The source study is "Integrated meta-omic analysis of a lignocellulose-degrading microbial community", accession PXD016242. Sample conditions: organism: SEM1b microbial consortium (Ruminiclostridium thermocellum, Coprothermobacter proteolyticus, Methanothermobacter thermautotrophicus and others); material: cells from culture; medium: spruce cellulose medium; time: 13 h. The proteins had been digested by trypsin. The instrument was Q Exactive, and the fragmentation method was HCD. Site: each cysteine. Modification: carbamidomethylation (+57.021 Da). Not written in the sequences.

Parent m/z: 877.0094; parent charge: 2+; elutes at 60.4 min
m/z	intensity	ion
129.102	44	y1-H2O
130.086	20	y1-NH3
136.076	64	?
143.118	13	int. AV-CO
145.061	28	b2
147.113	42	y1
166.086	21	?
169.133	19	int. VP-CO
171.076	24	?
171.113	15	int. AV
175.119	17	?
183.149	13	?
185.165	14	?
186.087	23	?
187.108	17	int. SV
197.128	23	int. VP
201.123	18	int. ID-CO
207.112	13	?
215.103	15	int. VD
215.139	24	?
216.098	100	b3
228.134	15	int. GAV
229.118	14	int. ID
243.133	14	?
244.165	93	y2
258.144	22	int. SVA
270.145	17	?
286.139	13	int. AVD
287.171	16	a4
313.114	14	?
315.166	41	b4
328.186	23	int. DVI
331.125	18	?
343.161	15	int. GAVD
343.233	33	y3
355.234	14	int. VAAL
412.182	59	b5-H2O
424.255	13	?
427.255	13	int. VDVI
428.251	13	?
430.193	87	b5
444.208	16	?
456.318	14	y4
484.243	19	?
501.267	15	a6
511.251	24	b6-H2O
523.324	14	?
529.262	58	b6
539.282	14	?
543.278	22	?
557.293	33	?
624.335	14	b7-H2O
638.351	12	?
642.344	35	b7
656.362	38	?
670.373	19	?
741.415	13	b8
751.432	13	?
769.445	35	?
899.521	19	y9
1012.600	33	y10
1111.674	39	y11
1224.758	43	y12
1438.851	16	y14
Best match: SGAVDVIVIDSVAALVPK (firm)
PTMs: none; Chemical formula: C79H137N19O25; Explained intensity: 68%; Protein match: Protein RecA (recA, B5Y8R3); Order taken from the database: S1-G2, D10-A14